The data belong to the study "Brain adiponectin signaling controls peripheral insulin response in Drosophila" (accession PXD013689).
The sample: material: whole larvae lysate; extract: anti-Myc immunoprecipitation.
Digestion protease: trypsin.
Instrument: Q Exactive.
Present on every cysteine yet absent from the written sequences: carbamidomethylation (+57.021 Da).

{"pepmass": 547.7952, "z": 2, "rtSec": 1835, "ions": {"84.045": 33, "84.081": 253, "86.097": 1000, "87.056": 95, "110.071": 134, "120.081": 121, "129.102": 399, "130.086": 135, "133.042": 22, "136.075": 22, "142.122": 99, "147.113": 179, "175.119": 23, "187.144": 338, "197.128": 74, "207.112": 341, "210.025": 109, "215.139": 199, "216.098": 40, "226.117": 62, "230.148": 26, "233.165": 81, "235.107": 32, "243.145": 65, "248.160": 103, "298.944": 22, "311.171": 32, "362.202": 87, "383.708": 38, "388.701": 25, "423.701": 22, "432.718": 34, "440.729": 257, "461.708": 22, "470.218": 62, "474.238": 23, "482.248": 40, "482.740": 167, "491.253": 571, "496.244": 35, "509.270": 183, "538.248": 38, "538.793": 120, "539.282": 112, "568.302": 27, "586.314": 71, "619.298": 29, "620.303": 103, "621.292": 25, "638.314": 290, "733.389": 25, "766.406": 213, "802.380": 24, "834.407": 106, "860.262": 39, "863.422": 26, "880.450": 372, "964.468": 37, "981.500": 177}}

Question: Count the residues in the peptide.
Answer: 9 residues long.

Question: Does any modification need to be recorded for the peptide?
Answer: No.

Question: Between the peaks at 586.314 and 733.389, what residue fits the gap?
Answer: The gap amounts to 147.075; the matching residue is phenylalanine (F) at residue mass 147.068.

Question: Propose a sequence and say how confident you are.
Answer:
* ITNKEFNTK (0.99)

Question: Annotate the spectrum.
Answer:
ion	m/z
immonium E-H2O	84.045
immonium K-NH3	84.081
immonium L/I	86.097
immonium N	87.056
immonium F	120.081
y1-H2O	129.102
y1-NH3	130.086
y1	147.113
a2	187.144
b2-H2O	197.128
b2	215.139
int. TN	216.098
y2-H2O	230.148
int. NK	243.145
y2	248.160
b3-H2O	311.171
y3	362.202
y6++	383.708
y7++	440.729
y8-H2O++	482.248
y8-NH3++	482.740
y8++	491.253
y4	509.270
precursor-H2O++	538.793
precursor-NH3++	539.282
b5-H2O	568.302
b5	586.314
y5-H2O	620.303
y5-NH3	621.292
y5	638.314
b6	733.389
y6	766.406
y7-NH3	863.422
y7	880.450
y8-NH3	964.468
y8	981.500

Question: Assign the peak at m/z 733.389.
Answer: The ion b6 gives the peak at m/z 733.389; it corresponds to the first 6 residues (ITNKEF), charge 1+.

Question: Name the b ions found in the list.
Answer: b2, b5 and b6.

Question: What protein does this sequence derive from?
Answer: Apolipophorins (apolpp, Q9V496), residues 2036 to 2044.

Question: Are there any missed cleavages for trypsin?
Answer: Missed cleavage count: 1; located after K4.